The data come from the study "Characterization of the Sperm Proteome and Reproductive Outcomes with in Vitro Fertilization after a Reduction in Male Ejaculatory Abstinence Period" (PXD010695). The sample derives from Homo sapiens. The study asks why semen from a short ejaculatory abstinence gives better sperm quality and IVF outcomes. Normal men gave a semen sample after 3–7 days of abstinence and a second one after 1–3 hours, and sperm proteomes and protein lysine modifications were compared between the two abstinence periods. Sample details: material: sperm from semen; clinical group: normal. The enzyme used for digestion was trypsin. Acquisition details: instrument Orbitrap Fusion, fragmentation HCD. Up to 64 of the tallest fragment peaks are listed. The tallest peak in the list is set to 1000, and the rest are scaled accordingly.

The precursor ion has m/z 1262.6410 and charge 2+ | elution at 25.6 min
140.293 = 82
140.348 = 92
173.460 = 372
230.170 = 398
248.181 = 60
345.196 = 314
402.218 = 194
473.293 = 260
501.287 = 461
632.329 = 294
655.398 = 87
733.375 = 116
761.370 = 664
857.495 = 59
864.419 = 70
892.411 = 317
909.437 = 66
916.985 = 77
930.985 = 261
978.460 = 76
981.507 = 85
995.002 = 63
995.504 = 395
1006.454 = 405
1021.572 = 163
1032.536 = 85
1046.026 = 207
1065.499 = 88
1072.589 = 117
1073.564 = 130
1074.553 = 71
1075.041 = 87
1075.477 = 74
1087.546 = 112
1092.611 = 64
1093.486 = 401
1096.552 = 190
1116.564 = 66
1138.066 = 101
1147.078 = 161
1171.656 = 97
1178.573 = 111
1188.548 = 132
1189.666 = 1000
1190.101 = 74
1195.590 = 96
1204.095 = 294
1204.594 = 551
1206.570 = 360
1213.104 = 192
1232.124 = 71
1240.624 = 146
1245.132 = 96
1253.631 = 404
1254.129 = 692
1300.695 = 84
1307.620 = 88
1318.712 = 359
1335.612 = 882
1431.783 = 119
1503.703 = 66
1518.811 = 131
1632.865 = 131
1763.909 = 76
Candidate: (tmt)-DGVMEMNSIEPAK(tmt)ETTTNV (high, 99%)
PTMs: a TMT 6/10/11-plex tag on the N-terminus and a TMT 6/10/11-plex tag on K13 | Molecular formula: C100[13C]8H180N24[15N]2O38S2 | Calculated monoisotopic mass: 2523.2602 Da | Share of listed intensity explained: 83% | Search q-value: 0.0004 | Protein match: Solute carrier family 2, facilitated glucose transporter member 3 (SLC2A3, P11169)
Ion assignments: 230.170 = cleaved tag; 345.196 = b1; 402.218 = b2; 473.293 = a3; 501.287 = b3; 632.329 = b4; 655.398 = int(EPAK(tmt)); 733.375 = a5; 761.370 = b5; 857.495 = int(PAK(tmt)ETT); 864.419 = a6; 892.411 = b6; 930.985 = b13^2; 978.460 = a7; 995.504 = b14^2; 1006.454 = b7; 1021.572 = y7; 1046.026 = b15^2; 1075.477 = b8-18; 1087.546 = b16-18^2; 1092.611 = y8; 1093.486 = b8; 1096.552 = b16^2; 1138.066 = b17-18^2; 1147.078 = b17^2; 1171.656 = y9-18; 1178.573 = a9; 1189.666 = y9; 1195.590 = b18-17^2; 1204.095 = b18^2; 1204.594 = b18^2 13C; 1206.570 = b9; 1253.631 = p-18^2; 1254.129 = p-17^2; 1300.695 = y10-18; 1307.620 = a10; 1318.712 = y10; 1335.612 = b10; 1431.783 = y11; 1503.703 = b12; 1518.811 = y12; 1632.865 = y13; 1763.909 = y14